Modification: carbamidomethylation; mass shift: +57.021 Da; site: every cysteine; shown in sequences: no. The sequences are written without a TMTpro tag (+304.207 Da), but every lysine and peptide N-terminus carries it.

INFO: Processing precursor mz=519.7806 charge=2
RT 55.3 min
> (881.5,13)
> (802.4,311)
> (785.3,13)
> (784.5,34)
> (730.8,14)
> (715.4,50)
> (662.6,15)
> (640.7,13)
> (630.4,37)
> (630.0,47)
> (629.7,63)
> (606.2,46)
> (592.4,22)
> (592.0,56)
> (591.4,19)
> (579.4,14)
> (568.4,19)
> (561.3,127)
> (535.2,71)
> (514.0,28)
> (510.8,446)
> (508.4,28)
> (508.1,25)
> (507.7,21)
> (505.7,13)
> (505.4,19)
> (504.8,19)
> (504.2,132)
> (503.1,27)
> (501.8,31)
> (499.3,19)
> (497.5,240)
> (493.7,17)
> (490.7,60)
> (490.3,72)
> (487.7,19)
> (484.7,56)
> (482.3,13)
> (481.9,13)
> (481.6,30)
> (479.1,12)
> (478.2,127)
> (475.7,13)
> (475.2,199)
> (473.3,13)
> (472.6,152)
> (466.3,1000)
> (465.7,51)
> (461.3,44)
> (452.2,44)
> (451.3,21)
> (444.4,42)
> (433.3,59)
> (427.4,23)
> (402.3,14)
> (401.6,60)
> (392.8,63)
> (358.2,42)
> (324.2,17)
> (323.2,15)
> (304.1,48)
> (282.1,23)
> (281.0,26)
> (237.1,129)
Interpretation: QAGPGSFA
Conf.: very strong
PTMs: only the fixed ones; Chemical formula: C40[13C]7H72N10[15N]2O14; Theoretical neutral mass: 1037.5466 Da; Explained intensity: 35%; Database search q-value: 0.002; From protein: Cytochrome (KY5_6932, A0A291QJF7); Position in protein: 282-289; Protein's organism: Streptomyces formicae
Marked peaks:
237.1 → y2 +FA
478.2 → y5 +PGS
535.2 → y6 +G
606.2 → y7 +A
433.3 → b1 +Q
504.2 → b2 +A
561.3 → b3 +G
715.4 → b5 +PG
802.4 → b6 +S
784.5 → b6-H2O
630.4 → a4
510.8 → parent-H2O++
479.1 → y5 isotope

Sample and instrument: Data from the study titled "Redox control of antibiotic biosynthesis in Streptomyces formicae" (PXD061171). This sample is of Streptomyces formicae origin. Sample conditions: material: whole-cell biomass; medium: SFM agar; time: 5 days growth. Digestion was done with trypsin. Data were collected with CID fragmentation on Orbitrap Eclipse. Expect fragment mass errors of up to 0.5 m/z.